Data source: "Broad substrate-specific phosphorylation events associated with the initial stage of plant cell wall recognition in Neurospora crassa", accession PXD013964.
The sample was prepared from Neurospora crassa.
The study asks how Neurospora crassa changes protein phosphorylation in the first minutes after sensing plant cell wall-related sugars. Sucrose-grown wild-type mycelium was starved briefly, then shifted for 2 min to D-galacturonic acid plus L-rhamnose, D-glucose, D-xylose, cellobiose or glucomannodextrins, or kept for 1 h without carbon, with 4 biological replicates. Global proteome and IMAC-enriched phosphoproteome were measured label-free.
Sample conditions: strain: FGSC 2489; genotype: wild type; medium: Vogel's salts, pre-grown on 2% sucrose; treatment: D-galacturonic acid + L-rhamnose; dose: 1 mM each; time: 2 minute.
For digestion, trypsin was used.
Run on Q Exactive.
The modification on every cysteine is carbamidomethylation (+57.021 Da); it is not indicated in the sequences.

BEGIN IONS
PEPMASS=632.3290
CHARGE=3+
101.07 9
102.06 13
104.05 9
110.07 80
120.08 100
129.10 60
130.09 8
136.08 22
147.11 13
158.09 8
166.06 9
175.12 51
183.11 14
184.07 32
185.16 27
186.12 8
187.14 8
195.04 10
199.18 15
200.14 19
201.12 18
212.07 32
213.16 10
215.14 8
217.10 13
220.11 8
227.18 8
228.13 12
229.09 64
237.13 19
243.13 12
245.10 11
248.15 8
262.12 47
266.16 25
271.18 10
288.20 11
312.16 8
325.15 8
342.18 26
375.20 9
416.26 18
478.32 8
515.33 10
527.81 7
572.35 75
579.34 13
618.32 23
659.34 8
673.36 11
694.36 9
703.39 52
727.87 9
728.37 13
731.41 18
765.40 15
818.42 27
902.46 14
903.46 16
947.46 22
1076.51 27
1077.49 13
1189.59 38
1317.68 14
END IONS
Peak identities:
- y1, 175.12
- y2, 288.20
- y3, 416.26
- y4, 515.33
- y5, 572.35
- y6, 703.39
- y7, 818.42
- y8, 947.46
- y9, 1076.51
- y10, 1189.59
- y11, 1317.68
- y11^2+, 659.34
- y12^2+, 727.87
- b2, 229.09
- b3, 342.18
- y1-NH3, 158.09
- y2-NH3, 271.18
- b2-NH3, 212.07
- b3-NH3, 325.15
- internal-LV-CO, 185.16
- internal-NL-CO, 200.14
- internal-LV, 213.16
- internal-LE-CO, 215.14
- internal-NL, 228.13
- internal-VH, 237.13
- internal-LE, 243.13
- internal-HK, 266.16
- internal-LVHK, 478.32
- imm(Q), 101.07
- imm(E), 102.06
- imm(M), 104.05
- imm(H), 110.07
- y12^2+ M+1, 728.37
Assignment: NNLVHKLEEDMGVQIR
Estimated probability: 99%
Formula: C80H135N25O26S | Calculated monoisotopic mass: 1893.9731 Da | Matched intensity: 58% | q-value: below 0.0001 | Protein: RNA binding effector protein Scp160 (NCU03897, V5IM50) | Species: Neurospora crassa